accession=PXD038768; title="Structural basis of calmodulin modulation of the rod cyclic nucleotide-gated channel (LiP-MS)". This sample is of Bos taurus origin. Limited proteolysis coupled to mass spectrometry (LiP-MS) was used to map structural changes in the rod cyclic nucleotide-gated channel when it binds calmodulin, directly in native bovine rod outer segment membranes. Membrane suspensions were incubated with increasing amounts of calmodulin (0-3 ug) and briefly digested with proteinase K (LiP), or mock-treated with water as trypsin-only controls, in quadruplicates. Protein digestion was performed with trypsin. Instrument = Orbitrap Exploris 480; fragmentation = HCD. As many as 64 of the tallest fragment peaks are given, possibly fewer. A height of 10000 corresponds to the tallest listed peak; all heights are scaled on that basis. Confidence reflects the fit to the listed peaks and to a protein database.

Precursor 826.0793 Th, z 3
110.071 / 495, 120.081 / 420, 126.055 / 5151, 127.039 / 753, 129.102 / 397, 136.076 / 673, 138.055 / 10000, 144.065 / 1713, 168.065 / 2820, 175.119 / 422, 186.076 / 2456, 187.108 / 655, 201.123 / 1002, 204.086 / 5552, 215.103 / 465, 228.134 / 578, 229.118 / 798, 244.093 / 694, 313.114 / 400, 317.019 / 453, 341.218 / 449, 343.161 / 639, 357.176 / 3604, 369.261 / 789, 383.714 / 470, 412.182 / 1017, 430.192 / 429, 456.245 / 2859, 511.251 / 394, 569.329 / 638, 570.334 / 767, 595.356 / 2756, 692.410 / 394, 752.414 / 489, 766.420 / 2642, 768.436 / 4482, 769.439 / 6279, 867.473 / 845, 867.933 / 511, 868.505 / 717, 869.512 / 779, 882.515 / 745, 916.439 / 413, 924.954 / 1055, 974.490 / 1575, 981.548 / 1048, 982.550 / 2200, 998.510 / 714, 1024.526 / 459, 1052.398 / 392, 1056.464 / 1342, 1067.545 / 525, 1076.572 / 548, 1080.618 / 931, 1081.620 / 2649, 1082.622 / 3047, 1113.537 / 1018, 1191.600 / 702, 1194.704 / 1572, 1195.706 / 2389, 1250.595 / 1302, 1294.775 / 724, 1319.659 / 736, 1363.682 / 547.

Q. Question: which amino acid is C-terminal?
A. Residue: arginine (R).

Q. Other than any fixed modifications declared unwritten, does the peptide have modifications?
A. None.

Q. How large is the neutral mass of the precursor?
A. 2475.216 Da. Working: subtract the proton mass 1.00728 from the m/z, then multiply by 3.

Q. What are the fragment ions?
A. 175.12 y1 +R, 766.42 y7, 383.71 y7^2, 867.47 y8 +T, 998.51 y9 +M, 1250.60 y11 +HD, 867.93 y16^2, 924.95 y17^2 +N, 974.49 y18^2 +V, 1067.55 y20^2 +SV, 215.10 b2 +VD, 343.16 b3 +Q, 430.19 b4 +S, 916.44 y17-17^2, 412.18 b4-18, 511.25 b5-18, 187.11 a2, 110.07 H immonium

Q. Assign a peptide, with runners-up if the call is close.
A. {"VDQSVVNSGNLLHDMTPPVNPSR": 0.99}

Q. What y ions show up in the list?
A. y1, y7, y8, y9, y11, y16, y17, y18 and y20.